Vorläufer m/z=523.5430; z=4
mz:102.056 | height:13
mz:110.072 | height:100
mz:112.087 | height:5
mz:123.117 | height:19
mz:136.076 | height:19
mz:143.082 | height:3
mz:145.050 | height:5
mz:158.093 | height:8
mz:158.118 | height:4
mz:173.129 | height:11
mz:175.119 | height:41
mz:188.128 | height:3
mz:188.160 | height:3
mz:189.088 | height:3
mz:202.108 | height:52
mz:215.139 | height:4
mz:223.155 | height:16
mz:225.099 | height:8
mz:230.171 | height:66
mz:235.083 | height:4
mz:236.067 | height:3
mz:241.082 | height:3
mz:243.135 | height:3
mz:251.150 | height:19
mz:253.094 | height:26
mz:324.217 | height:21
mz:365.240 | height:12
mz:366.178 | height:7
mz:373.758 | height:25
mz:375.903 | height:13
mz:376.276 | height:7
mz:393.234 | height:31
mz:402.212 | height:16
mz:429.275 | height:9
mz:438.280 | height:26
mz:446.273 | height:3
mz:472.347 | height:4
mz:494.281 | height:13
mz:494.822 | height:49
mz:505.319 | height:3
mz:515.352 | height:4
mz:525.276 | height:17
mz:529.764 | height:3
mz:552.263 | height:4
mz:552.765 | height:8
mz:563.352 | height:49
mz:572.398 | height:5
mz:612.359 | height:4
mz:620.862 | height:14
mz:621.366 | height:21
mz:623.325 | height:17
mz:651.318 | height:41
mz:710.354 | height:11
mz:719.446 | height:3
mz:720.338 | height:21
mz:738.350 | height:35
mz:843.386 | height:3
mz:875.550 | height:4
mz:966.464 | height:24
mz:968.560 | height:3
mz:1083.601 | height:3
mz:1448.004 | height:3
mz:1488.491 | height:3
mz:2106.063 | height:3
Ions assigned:
175.119,y1+
373.758,y4++
875.550,y5+
438.280,y5++
494.822,y6++
563.352,y7++
375.903,y7+++
620.862,y8++
393.234,b1+
651.318,b3+
738.350,b4+
966.464,b6+
552.263,b7++
158.093,y1-NH3+
515.352,y2-NH3+
429.275,y5-H2O++
720.338,b4-H2O+
365.240,a1+
494.281,a2+
623.325,a3+
710.354,a4+
215.139,int TL
223.155,int HL-CO
225.099,int DH-CO
243.135,int LE
251.150,int HL
253.094,int DH
366.178,int LDH
572.398,int TLK(tmt)
102.056,imm(E)
110.072,imm(H)
112.087,imm(R-NH3)
136.076,imm(Y)
230.171,cleaved tag
621.366,y8++ M+1
Peptide matches: {"(tmt)-YEESLDHLETLK(tmt)R": "99%"}
Modifications: a TMT 6/10/11-plex tag on the N-terminus and a TMT 6/10/11-plex tag on K12; Theoretical neutral mass: 2090.1414 Da; Precursor mass error: +0.7 ppm; Matched intensity: 78%; Backbone bonds with an ion: 9 of 12; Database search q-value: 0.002; From protein: Myosin-1 (Myh1, Q5SX40); Cleavage: one end was not made by the enzyme; Order not shown by the fragments: T10-K12

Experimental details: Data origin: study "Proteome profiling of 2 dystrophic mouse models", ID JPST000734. The origin of the sample is Mus musculus. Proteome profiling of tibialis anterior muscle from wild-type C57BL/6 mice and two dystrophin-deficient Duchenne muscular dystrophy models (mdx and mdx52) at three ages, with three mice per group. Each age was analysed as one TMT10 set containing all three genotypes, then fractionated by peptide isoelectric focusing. Sample conditions: strain: C57BL/6 background; material: tibialis anterior muscle; health: mixed: healthy and Duchenne muscular dystrophy models; time: 80 weeks of age; multiplexed genotypes: wild type, mdx, mdx52 (3 mice each); fraction: IEF fraction 69. For digestion, trypsin was used. Fragmentation by HCD; spectra measured on Q Exactive.